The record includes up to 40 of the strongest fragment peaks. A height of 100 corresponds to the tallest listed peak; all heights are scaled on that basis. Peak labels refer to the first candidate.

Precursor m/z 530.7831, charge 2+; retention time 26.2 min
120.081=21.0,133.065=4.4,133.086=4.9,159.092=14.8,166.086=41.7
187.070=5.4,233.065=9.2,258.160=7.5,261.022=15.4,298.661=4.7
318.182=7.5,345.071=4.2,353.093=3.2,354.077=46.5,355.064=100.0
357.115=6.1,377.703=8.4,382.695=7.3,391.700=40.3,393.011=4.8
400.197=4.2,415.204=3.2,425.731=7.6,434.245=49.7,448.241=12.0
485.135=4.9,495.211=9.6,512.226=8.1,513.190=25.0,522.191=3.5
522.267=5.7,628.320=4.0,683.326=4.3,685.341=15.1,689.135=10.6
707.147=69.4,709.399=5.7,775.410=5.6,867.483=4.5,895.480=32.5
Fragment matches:
| m/z | ion |
|---|---|
| 166.086 | y1+ |
| 775.410 | y7+ |
| 628.320 | b5+ |
| 685.341 | b6+ |
| 391.700 | b7++ |
| 895.480 | b8+ |
| 448.241 | b8++ |
| 382.695 | b7-H2O++ |
| 258.160 | a2+ |
| 867.483 | a8+ |
| 522.267 | precursor-NH3++ |
| 400.197 | internal-RGEG |
| 120.081 | immonium F |
| 159.092 | immonium W |
Candidate: WVRGEGPIF - 0.99
Formula: C51H73N13O12; Bond coverage: 5 of 8; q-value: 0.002; Protein's organism: Homo sapiens; Order not shown by the fragments: W1-V2, R3-E5

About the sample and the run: The sample analysed here came from Homo sapiens. Protease digestion: not performed. Precursor fragmentation: HCD.